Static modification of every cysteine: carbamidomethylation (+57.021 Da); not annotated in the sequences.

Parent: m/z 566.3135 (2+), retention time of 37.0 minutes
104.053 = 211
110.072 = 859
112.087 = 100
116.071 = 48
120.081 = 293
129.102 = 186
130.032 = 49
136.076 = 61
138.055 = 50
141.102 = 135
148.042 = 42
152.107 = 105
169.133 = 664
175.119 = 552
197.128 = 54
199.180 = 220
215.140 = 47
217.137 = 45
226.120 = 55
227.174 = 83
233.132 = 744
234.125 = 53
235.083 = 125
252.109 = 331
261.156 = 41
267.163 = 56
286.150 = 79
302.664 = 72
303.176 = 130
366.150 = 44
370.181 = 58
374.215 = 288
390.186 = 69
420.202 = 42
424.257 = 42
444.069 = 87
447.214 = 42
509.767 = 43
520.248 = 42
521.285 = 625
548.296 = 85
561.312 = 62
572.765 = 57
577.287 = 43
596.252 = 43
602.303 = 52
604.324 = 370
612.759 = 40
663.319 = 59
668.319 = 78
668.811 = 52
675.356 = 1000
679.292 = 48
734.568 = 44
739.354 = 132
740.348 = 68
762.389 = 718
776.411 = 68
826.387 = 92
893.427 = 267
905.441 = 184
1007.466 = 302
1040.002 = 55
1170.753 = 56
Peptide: LLEIDKMNR
Assignment confidence: fairly high, 90%
Mods: none; Monoisotopic mass: 1130.6118 Da; Precursor error: +0.6 ppm; Backbone bonds with an ion: 7 of 8; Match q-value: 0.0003; From protein: Polyribonucleotide nucleotidyltransferase (pnp, A0A0B7H0R7); Observed mass: 1130.612 Da
Peak labels:
  104.053 imm. M
  112.087 imm. R-NH3
  175.119 y1
  199.180 a2
  227.174 b2
  420.202 y3
  509.767 y8^2
  548.296 y4
  663.319 y5
  776.411 y6
  905.441 y7
Probably co-isolated: M[Oxidation]IINHNMSAM[Oxidation]FAQR [z=3] - y2 303.176, y3 374.215, y5 668.319, b6 739.354, y7 826.387

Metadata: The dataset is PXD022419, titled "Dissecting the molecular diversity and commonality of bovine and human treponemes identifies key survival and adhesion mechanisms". Sample details: material: cell pellet. Protease for the digest: trypsin. Analysis was carried out on Q Exactive.